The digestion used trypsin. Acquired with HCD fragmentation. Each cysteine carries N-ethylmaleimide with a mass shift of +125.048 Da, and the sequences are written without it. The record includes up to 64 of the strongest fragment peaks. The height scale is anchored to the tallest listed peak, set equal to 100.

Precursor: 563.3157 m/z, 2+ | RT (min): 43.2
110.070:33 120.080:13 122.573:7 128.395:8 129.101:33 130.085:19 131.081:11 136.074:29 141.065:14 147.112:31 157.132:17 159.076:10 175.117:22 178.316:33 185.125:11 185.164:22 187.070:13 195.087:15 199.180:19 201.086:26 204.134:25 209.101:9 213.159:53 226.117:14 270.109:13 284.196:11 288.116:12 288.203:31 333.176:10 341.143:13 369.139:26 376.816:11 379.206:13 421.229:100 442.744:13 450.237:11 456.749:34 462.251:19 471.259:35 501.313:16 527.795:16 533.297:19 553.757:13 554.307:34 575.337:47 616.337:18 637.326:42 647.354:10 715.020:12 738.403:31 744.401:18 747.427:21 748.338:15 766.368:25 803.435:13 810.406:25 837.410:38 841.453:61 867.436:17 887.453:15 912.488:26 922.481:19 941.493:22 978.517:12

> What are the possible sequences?
ALGHTITVEGK (near certain)

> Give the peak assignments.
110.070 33 imm. H
120.080 13 ?
122.573 7 ?
128.395 8 ?
129.101 33 y1-H2O
130.085 19 y1-NH3
131.081 11 ?
136.074 29 ?
141.065 14 ?
147.112 31 y1
157.132 17 a2
159.076 10 ?
175.117 22 ?
178.316 33 ?
185.125 11 b2
185.164 22 ?
187.070 13 ?
195.087 15 ?
199.180 19 ?
201.086 26 ?
204.134 25 y2
209.101 9 ?
213.159 53 ?
226.117 14 ?
270.109 13 ?
284.196 11 ?
288.116 12 ?
288.203 31 ?
333.176 10 y3
341.143 13 ?
369.139 26 ?
376.816 11 ?
379.206 13 b4
421.229 100 ?
442.744 13 y8^2+
450.237 11 ?
456.749 34 ?
462.251 19 b5-H2O
471.259 35 y9^2+
501.313 16 ?
527.795 16 y10^2+
533.297 19 y5
553.757 13 ?
554.307 34 precursor-H2O^2+
575.337 47 b6-H2O
616.337 18 ?
637.326 42 ?
647.354 10 ?
715.020 12 ?
738.403 31 ?
744.401 18 ?
747.427 21 y7
748.338 15 ?
766.368 25 ?
803.435 13 ?
810.406 25 ?
837.410 38 ?
841.453 61 ?
867.436 17 y8-NH3
887.453 15 ?
912.488 26 ?
922.481 19 b9
941.493 22 y9
978.517 12 ?

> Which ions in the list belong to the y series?
y1, y2, y3, y5, y7, y8, y9 and y10.

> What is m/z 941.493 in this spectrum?
At m/z 941.493 the ion is y9, which denotes the last 9 residues (GHTITVEGK), charge 1+.

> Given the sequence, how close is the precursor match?
Calculated m/z: 563.3168; error: -1.9 ppm.

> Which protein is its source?
Small nuclear ribonucleoprotein Sm D3 (FGENESH: predicted gene_3.147, A0A0K3CBD0, Rhodotorula toruloides), residues 14 to 24.